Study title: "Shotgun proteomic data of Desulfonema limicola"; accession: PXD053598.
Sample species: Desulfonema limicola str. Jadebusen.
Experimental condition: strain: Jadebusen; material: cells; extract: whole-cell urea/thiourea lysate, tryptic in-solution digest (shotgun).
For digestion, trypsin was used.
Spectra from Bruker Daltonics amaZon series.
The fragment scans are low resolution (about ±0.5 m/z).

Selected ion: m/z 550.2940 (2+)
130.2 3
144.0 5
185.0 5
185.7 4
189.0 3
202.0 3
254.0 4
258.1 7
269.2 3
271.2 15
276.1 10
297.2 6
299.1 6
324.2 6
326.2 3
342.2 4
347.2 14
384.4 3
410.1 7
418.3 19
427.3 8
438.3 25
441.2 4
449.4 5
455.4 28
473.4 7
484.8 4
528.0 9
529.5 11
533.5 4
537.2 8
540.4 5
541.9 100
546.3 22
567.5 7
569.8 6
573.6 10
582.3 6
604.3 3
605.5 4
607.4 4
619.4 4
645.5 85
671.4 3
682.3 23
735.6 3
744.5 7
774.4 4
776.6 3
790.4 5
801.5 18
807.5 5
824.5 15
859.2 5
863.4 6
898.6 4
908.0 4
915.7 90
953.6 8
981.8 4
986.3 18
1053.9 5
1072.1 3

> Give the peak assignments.
- 276.1: y2 +EK
- 347.2: y3 +A
- 418.3: y4 +A
- 546.3: y5 +Q
- 645.5: y6 +V
- 744.5: y7 +V
- 801.5: y8 +G
- 915.7: y9 +N
- 455.4: b5
- 682.3: b7 +VQ
- 824.5: b9 +AA
- 953.6: b10 +E
- 130.2: y1-NH3
- 898.6: y9-NH3
- 438.3: b5-NH3
- 807.5: b9-NH3
- 271.2: a3
- 427.3: a5

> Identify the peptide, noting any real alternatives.
LANGVVQAAEK (secure)